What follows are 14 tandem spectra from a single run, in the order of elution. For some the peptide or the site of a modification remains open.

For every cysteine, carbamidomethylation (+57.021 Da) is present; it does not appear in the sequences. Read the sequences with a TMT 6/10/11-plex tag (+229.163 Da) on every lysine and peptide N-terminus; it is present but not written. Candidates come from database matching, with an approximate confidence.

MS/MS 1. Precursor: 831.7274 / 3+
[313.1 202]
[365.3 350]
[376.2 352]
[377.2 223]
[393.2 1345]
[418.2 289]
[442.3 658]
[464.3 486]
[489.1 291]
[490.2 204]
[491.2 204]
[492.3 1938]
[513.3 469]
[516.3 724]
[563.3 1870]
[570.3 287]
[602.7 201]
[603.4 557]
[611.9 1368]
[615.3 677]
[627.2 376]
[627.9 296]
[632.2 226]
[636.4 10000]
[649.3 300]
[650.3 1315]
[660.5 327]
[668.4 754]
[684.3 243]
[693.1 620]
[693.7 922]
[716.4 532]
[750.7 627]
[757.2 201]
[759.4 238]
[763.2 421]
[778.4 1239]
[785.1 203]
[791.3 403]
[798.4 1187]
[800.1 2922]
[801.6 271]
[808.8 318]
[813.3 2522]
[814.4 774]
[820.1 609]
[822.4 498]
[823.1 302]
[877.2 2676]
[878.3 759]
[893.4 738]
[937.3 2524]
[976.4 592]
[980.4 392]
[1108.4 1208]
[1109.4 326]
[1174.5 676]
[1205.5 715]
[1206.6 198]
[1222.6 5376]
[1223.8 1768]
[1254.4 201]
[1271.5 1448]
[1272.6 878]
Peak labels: y3 (418.2); b9 2+ (611.9); b4 (615.3); y5-NH3 (632.2); y11 2+ (636.4); y5 (649.3); y12 2+ (693.7); y13 2+ (757.2); b12 2+ (759.4); y6 (763.2); b5 (778.4); b13-H2O 2+ (800.1); y7 (877.2); y7 isotope (878.3); b6 (893.4); y8 (976.4); b7 (980.4); b8 (1108.4); b8 isotope (1109.4); y10 (1174.5); b9-NH3 (1205.5); b9-NH3 isotope (1206.6); b9 (1222.6); y11 (1271.5); y11 isotope (1272.6)
Interpretation: QSGLYDSQNPPTVNNCAQDR
Reliability: firm, 99%

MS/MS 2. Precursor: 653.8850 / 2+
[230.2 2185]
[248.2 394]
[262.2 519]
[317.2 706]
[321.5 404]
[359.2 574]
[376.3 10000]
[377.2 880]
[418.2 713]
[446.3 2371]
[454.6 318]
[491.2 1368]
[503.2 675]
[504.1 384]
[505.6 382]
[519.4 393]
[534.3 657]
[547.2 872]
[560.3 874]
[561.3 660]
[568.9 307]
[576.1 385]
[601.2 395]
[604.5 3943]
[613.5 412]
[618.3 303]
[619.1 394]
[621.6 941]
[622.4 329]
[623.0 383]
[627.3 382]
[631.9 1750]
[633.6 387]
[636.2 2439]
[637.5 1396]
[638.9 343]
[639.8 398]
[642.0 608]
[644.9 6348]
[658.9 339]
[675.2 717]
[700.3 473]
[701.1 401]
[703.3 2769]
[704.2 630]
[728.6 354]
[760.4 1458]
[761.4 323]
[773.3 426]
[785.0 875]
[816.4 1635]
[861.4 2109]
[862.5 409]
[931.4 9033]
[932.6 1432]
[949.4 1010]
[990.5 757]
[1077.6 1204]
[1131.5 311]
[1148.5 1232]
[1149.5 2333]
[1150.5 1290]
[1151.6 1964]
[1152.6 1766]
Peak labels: b1 (317.2); y1-NH3 (359.2); y1 (376.3); y1 isotope (377.2); a2 (418.2); b2 (446.3); y2 (491.2); b3 (547.2); y3 (604.5); precursor-H2O 2+ (644.9); b5 or y4 (703.3); y5 (760.4); y5 isotope (761.4); b6 (816.4); y6 (861.4); y6 isotope (862.5); b7 (931.4); b7 isotope (932.6); y7 (990.5)
Interpretation: SETGVLDK
Reliability: firm, 99%

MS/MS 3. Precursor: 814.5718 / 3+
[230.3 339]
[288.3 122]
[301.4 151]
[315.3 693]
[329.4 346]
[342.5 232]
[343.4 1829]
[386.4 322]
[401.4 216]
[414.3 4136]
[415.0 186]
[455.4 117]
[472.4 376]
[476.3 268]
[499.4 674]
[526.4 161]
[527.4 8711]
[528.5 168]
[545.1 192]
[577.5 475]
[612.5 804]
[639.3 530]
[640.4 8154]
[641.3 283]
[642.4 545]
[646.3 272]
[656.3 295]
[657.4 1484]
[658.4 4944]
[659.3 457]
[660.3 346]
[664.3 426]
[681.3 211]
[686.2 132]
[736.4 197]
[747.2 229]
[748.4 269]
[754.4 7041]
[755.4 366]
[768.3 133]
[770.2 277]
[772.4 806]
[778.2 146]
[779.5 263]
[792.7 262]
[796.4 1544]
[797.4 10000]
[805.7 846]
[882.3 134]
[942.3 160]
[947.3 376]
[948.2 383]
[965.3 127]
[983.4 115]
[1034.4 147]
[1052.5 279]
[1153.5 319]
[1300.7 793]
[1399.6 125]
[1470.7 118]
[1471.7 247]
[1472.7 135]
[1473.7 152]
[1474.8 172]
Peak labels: -
Interpretation: unidentified

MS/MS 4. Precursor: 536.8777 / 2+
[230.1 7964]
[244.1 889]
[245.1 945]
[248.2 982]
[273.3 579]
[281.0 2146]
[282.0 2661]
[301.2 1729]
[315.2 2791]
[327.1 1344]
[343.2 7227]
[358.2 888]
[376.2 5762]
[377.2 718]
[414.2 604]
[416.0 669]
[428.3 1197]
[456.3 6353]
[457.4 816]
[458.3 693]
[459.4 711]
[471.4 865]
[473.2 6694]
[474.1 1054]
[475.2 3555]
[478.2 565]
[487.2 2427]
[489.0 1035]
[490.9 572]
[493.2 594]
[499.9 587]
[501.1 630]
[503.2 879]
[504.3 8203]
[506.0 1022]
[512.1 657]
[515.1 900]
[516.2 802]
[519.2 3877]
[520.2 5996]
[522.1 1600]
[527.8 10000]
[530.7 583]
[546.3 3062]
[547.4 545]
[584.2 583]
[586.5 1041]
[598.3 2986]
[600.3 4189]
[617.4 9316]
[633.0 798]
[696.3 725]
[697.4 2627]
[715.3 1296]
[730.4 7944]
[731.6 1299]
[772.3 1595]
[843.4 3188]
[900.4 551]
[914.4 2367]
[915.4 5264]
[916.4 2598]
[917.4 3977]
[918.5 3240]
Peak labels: -
Interpretation: none found

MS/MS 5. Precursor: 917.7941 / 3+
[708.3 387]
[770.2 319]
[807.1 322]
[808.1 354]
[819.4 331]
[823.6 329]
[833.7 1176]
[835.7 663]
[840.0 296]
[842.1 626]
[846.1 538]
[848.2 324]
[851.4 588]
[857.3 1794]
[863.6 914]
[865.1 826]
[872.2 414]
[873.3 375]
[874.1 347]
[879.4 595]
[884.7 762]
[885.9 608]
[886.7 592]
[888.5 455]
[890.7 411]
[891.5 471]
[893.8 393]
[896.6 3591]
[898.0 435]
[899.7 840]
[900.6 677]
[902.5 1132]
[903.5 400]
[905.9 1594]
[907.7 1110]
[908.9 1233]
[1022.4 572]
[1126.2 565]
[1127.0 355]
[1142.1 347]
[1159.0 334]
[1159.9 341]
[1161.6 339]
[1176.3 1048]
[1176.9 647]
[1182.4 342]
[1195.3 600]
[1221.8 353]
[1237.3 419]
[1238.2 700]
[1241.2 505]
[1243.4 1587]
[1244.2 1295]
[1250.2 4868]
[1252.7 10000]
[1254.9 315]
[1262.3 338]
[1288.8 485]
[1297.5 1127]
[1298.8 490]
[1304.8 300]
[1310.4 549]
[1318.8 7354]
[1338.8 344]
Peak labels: -
Interpretation: none found

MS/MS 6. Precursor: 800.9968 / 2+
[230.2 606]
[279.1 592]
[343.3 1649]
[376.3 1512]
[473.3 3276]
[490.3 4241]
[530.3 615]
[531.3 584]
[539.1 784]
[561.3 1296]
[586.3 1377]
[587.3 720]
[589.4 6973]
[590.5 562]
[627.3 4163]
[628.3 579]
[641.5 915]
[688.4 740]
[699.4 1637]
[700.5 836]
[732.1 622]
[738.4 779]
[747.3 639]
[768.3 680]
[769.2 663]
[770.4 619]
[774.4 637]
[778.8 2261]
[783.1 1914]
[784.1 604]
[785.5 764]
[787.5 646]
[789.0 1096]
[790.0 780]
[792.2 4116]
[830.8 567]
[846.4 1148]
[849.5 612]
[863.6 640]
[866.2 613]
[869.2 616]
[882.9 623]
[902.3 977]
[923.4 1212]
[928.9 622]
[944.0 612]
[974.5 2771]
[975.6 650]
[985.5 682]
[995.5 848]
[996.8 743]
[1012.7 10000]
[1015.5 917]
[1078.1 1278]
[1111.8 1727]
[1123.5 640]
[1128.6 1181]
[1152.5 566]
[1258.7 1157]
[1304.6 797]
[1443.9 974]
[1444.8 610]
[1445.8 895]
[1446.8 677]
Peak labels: y1 (376.3); y3 (530.3); b4 (586.3); y4 (627.3); y4 isotope (628.3); b5 (699.4); b5 isotope (700.5); y5-NH3 (738.4); precursor-H2O 2+ (792.2); b6 (846.4); y6 (902.3); b7 (974.5); b7 isotope (975.6); y7 (1015.5)
Interpretation: ATLAIFQPPGK
Reliability: good, 90%

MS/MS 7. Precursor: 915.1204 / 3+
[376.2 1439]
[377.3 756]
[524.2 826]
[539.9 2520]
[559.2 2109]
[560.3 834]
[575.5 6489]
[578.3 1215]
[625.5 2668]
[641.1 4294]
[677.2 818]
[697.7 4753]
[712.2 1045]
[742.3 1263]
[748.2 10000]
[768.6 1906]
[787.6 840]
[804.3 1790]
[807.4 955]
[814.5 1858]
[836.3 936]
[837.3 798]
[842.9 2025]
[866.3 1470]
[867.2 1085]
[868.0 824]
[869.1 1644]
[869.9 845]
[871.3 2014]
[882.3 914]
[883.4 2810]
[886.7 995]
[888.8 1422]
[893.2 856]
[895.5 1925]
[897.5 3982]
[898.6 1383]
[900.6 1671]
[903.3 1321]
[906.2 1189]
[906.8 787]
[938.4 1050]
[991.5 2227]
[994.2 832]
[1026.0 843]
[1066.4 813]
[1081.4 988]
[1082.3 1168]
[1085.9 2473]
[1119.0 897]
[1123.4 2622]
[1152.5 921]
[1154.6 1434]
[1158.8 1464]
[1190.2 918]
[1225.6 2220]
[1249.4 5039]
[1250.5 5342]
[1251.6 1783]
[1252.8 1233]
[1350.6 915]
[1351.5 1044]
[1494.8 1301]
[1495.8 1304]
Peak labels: y4 (524.2); b3 (559.2); b3 isotope (560.3); b9 2+ (575.5); y11 2+ (625.5); b10 2+ (641.1); b11 2+ (697.7); b12 2+ (748.2); y7 (866.3); y16 2+ (897.5); y9 (1081.4); y10 (1152.5); b20 2+ (1154.6); y11 (1249.4); y12 (1350.6); b12 (1494.8); b12 isotope (1495.8)
Interpretation: EAEPPPVEAMLTPASQNDLSDFR
Reliability: good, 90%

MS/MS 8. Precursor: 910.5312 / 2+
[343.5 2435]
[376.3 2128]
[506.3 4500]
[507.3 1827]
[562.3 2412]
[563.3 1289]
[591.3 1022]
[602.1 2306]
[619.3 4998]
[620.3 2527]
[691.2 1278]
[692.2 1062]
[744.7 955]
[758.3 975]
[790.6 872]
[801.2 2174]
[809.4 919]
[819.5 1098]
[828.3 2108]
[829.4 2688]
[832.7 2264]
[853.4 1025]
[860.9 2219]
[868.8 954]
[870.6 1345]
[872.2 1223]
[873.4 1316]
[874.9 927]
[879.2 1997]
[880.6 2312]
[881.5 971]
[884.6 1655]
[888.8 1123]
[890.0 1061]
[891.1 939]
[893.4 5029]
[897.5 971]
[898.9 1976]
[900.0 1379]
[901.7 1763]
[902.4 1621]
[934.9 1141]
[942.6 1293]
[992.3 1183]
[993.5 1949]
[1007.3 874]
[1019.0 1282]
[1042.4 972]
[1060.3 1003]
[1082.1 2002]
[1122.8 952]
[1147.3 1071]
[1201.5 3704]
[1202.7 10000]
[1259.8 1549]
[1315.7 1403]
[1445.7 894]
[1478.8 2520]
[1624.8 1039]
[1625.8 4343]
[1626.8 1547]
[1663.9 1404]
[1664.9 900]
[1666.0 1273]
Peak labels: y1 (376.3); b2 (506.3); b2 isotope (507.3); y2 (562.3); a3 (591.3); b3 (619.3); b3 isotope (620.3); y3 (691.2); y4 (828.3); precursor-H2O 2+ (901.7); y7 (1201.5)
Interpretation: IYLPYLHEWK
Reliability: firm, 99%

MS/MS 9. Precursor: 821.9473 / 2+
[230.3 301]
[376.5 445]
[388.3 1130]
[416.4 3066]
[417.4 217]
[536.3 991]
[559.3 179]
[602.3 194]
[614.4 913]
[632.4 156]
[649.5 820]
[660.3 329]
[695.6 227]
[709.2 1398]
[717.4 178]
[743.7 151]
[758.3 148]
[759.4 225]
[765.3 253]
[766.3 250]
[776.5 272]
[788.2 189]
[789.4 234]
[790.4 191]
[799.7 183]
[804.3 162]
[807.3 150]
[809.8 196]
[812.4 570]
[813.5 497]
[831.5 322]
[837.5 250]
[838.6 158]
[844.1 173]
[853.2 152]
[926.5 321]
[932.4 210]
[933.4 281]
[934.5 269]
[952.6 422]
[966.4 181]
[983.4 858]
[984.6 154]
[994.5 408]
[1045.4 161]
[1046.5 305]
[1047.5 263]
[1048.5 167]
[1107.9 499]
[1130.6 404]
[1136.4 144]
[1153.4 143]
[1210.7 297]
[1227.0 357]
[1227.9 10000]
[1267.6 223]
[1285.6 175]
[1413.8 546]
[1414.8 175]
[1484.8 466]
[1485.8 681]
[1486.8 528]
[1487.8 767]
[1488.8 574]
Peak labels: y1 (376.5); a1 (388.3); b1 (416.4); b1 isotope (417.4); y2 (536.3); y8 2+ (614.4); y3 (649.5); b3 (660.3); y4 (812.4); b5 (831.5); y5 (926.5); y6 (983.4); y6 isotope (984.6); b6 (994.5); b7 (1107.9); y7 (1130.6); y8-NH3 (1210.7); y8 (1227.9); b8 (1267.6)
Interpretation: WPFGNYLCK
Reliability: firm, 99%

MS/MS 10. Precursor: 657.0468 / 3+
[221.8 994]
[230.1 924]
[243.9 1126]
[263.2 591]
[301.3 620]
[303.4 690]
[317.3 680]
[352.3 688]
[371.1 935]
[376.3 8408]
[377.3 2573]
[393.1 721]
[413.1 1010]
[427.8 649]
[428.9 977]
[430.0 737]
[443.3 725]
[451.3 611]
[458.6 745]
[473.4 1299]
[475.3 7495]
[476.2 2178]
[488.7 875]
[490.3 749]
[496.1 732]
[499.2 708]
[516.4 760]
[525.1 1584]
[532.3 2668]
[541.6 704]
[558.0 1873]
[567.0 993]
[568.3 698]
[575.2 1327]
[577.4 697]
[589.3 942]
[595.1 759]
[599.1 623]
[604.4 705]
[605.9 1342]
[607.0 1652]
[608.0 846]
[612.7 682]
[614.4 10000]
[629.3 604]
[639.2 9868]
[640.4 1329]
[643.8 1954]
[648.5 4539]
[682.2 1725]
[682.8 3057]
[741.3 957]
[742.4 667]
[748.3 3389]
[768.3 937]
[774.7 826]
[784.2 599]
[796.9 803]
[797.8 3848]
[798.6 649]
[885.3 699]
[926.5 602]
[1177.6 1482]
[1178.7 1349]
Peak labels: -
Interpretation: none found

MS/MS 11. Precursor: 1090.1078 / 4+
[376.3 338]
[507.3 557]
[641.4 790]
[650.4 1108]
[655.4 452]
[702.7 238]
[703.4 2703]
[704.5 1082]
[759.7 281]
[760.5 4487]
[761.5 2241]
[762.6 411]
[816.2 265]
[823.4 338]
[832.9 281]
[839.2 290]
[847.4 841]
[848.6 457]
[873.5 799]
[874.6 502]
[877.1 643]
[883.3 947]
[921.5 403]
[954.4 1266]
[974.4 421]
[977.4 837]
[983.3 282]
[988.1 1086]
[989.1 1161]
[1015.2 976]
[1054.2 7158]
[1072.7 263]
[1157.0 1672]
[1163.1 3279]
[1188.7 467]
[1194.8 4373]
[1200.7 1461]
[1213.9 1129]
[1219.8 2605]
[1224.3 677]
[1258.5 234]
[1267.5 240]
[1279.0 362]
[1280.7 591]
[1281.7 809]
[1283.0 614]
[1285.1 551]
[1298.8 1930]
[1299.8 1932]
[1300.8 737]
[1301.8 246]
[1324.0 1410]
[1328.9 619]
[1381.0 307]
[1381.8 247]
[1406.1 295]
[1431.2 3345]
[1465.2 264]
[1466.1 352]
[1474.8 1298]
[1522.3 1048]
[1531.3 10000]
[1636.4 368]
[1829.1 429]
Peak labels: y1 (376.3); y2 (507.3); y10 2+ (650.4); y4 (703.4); y4 isotope (704.5); y5 (760.5); y5 isotope (761.5); b6 (847.4); b6 isotope (848.6); y6 (873.5); y6 isotope (874.6); b15 2+ (883.3); b17 2+ (988.1); y10-H2O (1280.7); y10-NH3 (1281.7); y10 (1298.8); y10 isotope (1299.8); b24 2+ (1381.0)
Interpretation: NSFGVIPSTPLAIHTPLMPNQSIDVSLPLNTLGPVMK
Reliability: good, 90%

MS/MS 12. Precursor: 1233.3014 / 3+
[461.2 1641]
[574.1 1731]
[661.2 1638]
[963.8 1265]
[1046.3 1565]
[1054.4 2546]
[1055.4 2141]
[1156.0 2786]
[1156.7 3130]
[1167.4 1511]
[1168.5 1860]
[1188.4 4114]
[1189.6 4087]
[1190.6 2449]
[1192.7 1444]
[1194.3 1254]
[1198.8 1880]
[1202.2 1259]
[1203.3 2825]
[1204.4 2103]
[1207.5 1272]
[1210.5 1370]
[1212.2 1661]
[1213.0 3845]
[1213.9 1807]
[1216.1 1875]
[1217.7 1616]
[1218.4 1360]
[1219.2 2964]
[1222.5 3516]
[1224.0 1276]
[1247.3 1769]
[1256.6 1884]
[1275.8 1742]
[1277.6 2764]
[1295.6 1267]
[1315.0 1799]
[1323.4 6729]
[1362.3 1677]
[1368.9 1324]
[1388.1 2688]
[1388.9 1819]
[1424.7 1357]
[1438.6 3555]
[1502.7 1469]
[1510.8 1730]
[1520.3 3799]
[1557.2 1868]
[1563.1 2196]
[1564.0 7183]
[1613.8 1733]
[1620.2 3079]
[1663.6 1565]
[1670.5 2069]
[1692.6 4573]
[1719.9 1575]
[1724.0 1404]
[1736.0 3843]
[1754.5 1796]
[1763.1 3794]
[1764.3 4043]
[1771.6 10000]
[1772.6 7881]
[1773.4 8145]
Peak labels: -
Interpretation: unknown

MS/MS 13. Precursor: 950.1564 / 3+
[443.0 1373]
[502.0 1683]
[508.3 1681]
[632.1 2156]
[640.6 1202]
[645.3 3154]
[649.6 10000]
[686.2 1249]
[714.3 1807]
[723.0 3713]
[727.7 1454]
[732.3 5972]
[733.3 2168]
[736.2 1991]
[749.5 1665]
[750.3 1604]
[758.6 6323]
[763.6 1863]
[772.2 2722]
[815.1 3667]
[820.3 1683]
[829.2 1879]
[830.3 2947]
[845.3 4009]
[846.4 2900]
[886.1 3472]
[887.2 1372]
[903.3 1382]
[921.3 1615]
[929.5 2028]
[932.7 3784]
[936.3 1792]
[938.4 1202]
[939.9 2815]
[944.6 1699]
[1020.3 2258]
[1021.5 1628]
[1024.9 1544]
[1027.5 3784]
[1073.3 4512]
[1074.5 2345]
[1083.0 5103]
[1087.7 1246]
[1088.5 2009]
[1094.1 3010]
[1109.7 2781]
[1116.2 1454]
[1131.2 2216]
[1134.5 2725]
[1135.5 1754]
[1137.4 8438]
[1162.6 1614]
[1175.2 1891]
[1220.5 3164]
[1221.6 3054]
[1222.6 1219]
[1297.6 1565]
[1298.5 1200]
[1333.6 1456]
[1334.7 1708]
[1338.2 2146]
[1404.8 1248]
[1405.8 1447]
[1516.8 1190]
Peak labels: y4 (508.3); b4 (632.1); y5 (645.3); b11 2+ (723.0); y6 (732.3); y6 isotope (733.3); b12 2+ (758.6); b13 2+ (815.1); b6 (820.3); y7 (845.3); b7-H2O (903.3); b7 (921.3); b8 (1020.3); b8 isotope (1021.5); y9 (1073.3); y9 isotope (1074.5); b9 (1134.5); b9 isotope (1135.5); y10 (1220.5); y10 isotope (1221.6); b10 (1297.6); b10 isotope (1298.5); y11 (1333.6); y12 (1404.8)
Interpretation: VGMDSTTVNYFALFEVISHSFVR
Reliability: firm, 99%

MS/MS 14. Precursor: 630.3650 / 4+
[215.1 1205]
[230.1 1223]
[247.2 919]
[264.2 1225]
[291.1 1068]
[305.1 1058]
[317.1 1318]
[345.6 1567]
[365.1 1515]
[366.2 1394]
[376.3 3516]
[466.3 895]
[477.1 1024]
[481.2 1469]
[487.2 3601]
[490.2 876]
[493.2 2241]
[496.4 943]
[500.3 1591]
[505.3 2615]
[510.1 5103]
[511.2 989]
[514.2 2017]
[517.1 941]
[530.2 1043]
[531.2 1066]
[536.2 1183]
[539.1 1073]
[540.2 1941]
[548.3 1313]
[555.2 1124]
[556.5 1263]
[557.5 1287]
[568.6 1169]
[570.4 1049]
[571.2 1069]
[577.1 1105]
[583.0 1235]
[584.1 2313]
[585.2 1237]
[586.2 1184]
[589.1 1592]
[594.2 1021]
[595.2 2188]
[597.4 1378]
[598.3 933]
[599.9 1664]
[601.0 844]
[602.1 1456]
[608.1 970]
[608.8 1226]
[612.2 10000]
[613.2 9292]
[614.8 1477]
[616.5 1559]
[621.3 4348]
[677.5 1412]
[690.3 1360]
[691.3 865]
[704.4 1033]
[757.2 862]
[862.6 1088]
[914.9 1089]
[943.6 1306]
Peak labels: y1 (376.3); y7 2+ (510.1); y2 (536.2); b9-H2O 2+ (612.2); b9 2+ (621.3); b10 2+ (677.5); y4 (690.3); b15 2+ (943.6)
Interpretation: DVTEVLILQLFSQIGPCK
Reliability: good, 90%

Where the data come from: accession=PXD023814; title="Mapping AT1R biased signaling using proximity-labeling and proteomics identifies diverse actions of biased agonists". The material is from Homo sapiens. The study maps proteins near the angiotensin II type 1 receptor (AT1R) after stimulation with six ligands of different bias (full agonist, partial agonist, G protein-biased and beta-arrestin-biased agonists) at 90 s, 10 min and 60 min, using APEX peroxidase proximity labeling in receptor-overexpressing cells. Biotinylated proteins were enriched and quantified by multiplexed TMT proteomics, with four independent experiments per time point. Conditions of this sample: material: cells (streptavidin-enriched proximity-labeled proteins); genotype: doxycycline-inducible AT1R-APEX overexpression; extract: biotin-streptavidin enrichment; method: TMT multiplexed labeling, Orbitrap. The digest was prepared with trypsin. Fragmentation | CID. Low-resolution MS/MS; allow 0.5 m/z on fragment masses.